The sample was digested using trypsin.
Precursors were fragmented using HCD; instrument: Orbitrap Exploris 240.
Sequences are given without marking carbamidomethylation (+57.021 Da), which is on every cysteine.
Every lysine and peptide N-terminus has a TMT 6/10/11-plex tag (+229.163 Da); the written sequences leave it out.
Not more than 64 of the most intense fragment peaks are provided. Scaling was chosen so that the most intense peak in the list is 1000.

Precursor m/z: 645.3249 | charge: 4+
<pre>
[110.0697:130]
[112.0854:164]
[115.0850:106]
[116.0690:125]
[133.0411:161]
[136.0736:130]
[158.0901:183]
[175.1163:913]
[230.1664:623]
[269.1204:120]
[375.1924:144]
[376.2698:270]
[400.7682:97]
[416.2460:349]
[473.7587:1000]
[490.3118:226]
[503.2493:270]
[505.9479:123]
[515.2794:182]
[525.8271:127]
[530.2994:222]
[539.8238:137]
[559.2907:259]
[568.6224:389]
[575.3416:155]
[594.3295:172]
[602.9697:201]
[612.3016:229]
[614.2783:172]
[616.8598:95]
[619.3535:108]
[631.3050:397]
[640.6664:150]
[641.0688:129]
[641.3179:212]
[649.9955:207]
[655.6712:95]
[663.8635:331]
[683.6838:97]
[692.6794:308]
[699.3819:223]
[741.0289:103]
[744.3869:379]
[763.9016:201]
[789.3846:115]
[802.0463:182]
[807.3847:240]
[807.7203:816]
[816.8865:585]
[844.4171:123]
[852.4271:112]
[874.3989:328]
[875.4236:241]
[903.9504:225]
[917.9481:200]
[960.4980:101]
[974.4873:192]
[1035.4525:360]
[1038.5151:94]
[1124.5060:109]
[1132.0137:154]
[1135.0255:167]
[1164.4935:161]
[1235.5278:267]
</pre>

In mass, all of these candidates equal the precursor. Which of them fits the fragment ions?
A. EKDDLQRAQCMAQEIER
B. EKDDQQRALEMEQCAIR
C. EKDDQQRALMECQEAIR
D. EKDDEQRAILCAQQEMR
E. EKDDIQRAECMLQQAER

EKDDIQRAECMLQQAER, option E.

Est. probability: 99%
What each peak is:
Imm-R-NH3	112.0854
Imm-C(cam)	133.0411
y1-NH3	158.0901
y1	175.1163
cleaved tag	230.1664
y3	375.1924
b3²⁺	416.2460
b4²⁺	473.7587
y4	503.2493
b9³⁺	515.2794
b5²⁺	530.2994
b10³⁺	568.6224
b6²⁺	594.3295
b11³⁺	612.3016
y5-NH3	614.2783
y5	631.3050
precursor-NH3⁴⁺	641.0688
precursor-NH3⁴⁺+i	641.3179
b12³⁺	649.9955
b7-NH3²⁺	663.8635
b13³⁺	692.6794
b8-NH3²⁺	699.3819
y6	744.3869
b9-NH3²⁺	763.9016
y13²⁺	816.8865
b10²⁺	852.4271
y14²⁺	874.3989
y7	875.4236
b11²⁺	917.9481
b12²⁺	974.4873
y8	1035.4525
b13²⁺	1038.5151
y9	1164.4935
y10	1235.5278